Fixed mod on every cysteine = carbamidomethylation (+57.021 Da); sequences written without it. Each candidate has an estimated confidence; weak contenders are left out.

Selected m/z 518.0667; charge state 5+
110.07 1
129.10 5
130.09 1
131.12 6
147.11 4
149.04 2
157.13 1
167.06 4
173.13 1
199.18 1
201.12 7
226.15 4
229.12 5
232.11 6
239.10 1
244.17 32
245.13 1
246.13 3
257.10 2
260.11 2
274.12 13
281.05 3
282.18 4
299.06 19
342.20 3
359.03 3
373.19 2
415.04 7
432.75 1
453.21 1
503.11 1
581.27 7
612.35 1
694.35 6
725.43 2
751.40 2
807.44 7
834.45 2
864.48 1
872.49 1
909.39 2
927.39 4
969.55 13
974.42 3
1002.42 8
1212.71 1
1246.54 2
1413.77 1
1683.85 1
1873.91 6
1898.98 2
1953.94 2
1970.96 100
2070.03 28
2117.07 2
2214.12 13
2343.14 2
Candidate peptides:
- LCVPGDQCHGLHPFIVQIRDPK 0.90
Calculated mass: 2585.2995 Da | Precursor mass error: -0.9 ppm | Explained intensity: 23% | Backbone bonds with an ion: 6 of 21 | Protein: Peroxisomal acyl-coenzyme A oxidase 3 (ACOX3, O15254) | Organism: Homo sapiens | Precursor neutral mass: 2585.297 Da
Assigned peaks: 110.07: imm(H), 129.10: y1-H2O, 130.09: y1-NH3, 147.11: y1, 226.15: y2-H2O, 244.17: y2, 246.13: a2, 274.12: b2, 373.19: b3, 1212.71: y10, 2117.07: y18, 2214.12: y19, 2343.14: b20

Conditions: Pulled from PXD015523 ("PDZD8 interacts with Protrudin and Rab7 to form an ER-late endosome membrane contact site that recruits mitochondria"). Material from Homo sapiens was analysed. Experimental condition: strain: HCT116; material: cells; treatment: DSP crosslinking; extract: immunoprecipitation, on-bead tryptic digest. Protein digestion was performed with trypsin. Spectra were acquired on Q Exactive Plus. Fragment peaks have been charge-reduced to 1+ wherever their charge could be determined.